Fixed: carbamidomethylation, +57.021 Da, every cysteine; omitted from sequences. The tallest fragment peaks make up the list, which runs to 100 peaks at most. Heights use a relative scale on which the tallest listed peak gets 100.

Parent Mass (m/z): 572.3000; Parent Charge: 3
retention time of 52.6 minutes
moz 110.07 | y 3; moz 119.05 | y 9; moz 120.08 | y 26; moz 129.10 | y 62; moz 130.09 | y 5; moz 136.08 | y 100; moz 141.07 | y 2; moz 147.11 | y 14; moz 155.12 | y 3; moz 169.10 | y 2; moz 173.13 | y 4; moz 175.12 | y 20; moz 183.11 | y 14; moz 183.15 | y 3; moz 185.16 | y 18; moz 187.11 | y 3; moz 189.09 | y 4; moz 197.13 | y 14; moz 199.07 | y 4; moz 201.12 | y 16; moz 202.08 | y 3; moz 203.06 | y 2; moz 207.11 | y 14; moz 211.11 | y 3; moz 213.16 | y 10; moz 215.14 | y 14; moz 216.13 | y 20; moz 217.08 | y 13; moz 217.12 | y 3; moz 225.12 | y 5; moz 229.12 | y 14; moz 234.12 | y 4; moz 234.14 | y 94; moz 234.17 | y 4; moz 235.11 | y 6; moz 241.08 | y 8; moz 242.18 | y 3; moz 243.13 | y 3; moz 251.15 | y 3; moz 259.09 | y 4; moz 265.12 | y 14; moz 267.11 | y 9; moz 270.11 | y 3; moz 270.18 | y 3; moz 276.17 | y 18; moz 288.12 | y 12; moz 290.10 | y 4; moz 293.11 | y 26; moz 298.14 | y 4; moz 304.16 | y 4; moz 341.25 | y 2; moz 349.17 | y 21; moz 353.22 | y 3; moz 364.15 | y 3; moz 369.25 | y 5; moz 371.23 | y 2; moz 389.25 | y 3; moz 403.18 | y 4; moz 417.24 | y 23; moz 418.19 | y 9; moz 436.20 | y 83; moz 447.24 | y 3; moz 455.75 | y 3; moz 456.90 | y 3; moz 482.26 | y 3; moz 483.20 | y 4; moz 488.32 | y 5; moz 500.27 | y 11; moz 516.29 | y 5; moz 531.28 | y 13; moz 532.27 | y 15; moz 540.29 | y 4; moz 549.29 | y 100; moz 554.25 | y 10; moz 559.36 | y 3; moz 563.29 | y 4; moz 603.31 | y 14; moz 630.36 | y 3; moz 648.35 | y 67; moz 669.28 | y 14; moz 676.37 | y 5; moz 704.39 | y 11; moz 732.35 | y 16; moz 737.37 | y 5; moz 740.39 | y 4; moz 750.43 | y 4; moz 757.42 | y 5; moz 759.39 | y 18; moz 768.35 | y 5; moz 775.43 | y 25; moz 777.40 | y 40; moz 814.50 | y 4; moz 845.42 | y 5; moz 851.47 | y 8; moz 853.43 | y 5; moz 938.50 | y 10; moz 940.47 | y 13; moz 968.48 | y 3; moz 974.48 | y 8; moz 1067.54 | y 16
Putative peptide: FKLVSEAYEVLSDSK
Reliability: secure
Modifications: none
Molecular formula: C78H123N17O26
Intensity explained: 75%
Bond coverage: 12 of 14
Neutral mass: 1713.878 Da
Matched peaks:
ion	m/z
y(1)	147.11
y(2)	234.14
y(3)	349.17
y(4)	436.20
y(5)	549.29
y(6)	648.35
y(7)	777.40
y(8)	940.47
b(2)	276.17
b(3)	389.25
b(4)	488.32
b(6)	704.39
b(7)	775.43
b(8)	938.50
b(9)	1067.54
y(1)-H2O	129.10
y(1)-NH3	130.09
y(2)-H2O	216.13
y(2)-NH3	217.12
y(4)-H2O	418.19
y(5)-H2O	531.28
y(7)-H2O	759.39
b(7)-H2O	757.42
int VS-H2O	169.10
int LS-CO	173.13
int LS-H2O	183.11
int LV-CO	185.16
int VS	187.11
int SE-CO	189.09
int SE-H2O	199.07
int LS	201.12
int SD	203.06
int AY-CO	207.11
int EV-H2O	211.11
int LV	213.16
int SE	217.08
int EV	229.12
int AY	235.11
int KL	242.18
int YE-CO	265.12
int SEA-H2O	270.11
int SEA	288.12
int SDS	290.10
int YE	293.11
int KLV	341.25
int EAY	364.15
int LSDS	403.18
imm. F	120.08
imm. Y	136.08

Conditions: Sample source (organism): Homo sapiens. Digested with trypsin. Ion dissociation was performed by HCD.